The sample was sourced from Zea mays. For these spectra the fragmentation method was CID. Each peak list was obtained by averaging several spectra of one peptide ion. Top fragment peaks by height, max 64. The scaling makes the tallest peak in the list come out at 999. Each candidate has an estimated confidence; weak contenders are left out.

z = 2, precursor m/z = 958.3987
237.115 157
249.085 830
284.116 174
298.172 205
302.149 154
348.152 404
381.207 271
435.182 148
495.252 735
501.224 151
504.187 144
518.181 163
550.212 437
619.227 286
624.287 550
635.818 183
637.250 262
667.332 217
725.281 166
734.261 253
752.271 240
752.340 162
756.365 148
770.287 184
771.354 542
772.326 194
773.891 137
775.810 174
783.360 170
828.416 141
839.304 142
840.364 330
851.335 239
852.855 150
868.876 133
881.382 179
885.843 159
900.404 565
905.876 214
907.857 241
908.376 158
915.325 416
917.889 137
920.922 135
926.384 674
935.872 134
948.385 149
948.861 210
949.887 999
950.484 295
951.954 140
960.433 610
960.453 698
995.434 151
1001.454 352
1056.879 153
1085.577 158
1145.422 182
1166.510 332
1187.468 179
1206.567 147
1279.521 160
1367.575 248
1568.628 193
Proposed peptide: TM[Oxidation]VSDSDYTEFENFSK (confidence 0.99)
Mods: oxidation on M2; Molecular formula: C82H118N18O33S; Share of listed intensity explained: 54%
Peaks accounted for:
237.115 157 ?
249.085 830 b2
284.116 174 ?
298.172 205 ?
302.149 154 ?
348.152 404 b3
381.207 271 y3
435.182 148 b4
495.252 735 y4
501.224 151 y8^2
504.187 144 ?
518.181 163 ?
550.212 437 b5
619.227 286 b6-H2O
624.287 550 y5
635.818 183 ?
637.250 262 b6
667.332 217 ?
725.281 166 ?
734.261 253 b7-H2O
752.271 240 b7
752.340 162 ?
756.365 148 ?
770.287 184 ?
771.354 542 y6
772.326 194 ?
773.891 137 ?
775.810 174 y13-H2O^2
783.360 170 ?
828.416 141 ?
839.304 142 ?
840.364 330 ?
851.335 239 b8-CH4SO
852.855 150 ?
868.876 133 ?
881.382 179 ?
885.843 159 ?
900.404 565 y7
905.876 214 ?
907.857 241 y15^2
908.376 158 ?
915.325 416 b8
917.889 137 ?
920.922 135 ?
926.384 674 parent-CH4SO^2
935.872 134 ?
948.385 149 ?
948.861 210 ?
949.887 999 parent-NH3^2
950.484 295 ?
951.954 140 ?
960.433 610 ?
960.453 698 ?
995.434 151 ?
1001.454 352 y8
1056.879 153 ?
1085.577 158 ?
1145.422 182 b10
1166.510 332 ?
1187.468 179 ?
1206.567 147 ?
1279.521 160 y10
1367.575 248 ?
1568.628 193 y13